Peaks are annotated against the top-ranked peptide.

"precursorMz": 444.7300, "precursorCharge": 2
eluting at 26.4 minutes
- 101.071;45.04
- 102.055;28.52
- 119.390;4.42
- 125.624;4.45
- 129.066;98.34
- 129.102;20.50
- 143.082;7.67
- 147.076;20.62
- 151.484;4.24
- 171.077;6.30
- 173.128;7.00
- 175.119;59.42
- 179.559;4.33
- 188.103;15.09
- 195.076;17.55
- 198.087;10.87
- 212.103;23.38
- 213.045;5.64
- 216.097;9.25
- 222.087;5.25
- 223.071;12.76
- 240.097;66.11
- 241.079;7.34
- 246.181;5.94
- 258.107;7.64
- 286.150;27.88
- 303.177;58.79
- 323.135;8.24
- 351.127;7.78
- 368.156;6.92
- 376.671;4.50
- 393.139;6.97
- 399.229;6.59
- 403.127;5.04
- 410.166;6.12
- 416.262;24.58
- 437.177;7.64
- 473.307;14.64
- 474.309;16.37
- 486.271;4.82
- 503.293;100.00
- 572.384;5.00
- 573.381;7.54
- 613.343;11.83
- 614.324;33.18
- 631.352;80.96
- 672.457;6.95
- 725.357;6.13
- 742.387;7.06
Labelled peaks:
y1: 175.119
y2: 303.177
y3: 416.262
y4: 503.293
y5: 631.352
b2: 258.107
y2-NH3: 286.150
y4-NH3: 486.271
y5-H2O: 613.343
y5-NH3: 614.324
y6-NH3: 742.387
b2-H2O: 240.097
b2-NH3: 241.079
b3-H2O: 368.156
a1: 102.055
QS-CO internal: 188.103
QS-H2O internal: 198.087
QS internal: 216.097
Q immonium: 101.071
Candidates:
1) EQQSLQR [98%]
Theoretical neutral mass: 887.4461 Da | Error: -0.7 ppm | Explained intensity: 63% | Backbone bonds with an ion: 5 of 6 | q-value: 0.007 | Observed mass: 887.445 Da | Stretches of unproven order: E1-Q2

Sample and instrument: Sampled organism(s): Homo sapiens. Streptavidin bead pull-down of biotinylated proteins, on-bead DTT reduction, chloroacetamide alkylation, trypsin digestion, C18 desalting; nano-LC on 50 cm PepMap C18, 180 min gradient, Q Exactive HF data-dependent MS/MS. Recorded for this sample: material: cultured cells incubated with human plasma; treatment: human plasma and biotin (TurboID proximity labeling); extract: streptavidin pull-down of biotinylated proteins. Digestion of the proteins employed trypsin. Dissociation method: HCD.